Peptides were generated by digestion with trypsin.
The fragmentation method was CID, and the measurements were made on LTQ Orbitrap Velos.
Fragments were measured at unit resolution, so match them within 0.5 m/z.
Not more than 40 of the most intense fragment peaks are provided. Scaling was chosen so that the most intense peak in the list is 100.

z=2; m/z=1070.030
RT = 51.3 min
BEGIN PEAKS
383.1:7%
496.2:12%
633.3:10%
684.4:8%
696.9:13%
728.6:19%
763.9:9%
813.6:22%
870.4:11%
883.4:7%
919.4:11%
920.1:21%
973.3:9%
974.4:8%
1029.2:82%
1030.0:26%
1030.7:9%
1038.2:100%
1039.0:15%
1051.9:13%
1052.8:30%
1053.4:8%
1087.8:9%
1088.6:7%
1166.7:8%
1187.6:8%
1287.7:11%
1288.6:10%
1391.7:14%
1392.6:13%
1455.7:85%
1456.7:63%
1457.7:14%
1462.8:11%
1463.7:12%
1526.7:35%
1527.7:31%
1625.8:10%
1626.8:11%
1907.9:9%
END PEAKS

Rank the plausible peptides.
EGDVIVAPAGSIM[Oxidation]HLANTDGR
Est. probability: 99%

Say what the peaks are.
383.1 b4-H2O, 496.2 b5-H2O, 633.3 y6, 684.4 b7, 728.6 y14^2, 763.9 y15^2, 813.6 y16^2, 870.4 y17^2, 883.4 y8, 919.4 y18^2, 1030.7 y9, 1287.7 y12, 1288.6 y12 M+1, 1455.7 y14, 1456.7 y14 M+1, 1526.7 y15, 1527.7 y15 M+1, 1625.8 y16, 1626.8 y16 M+1, 1907.9 b19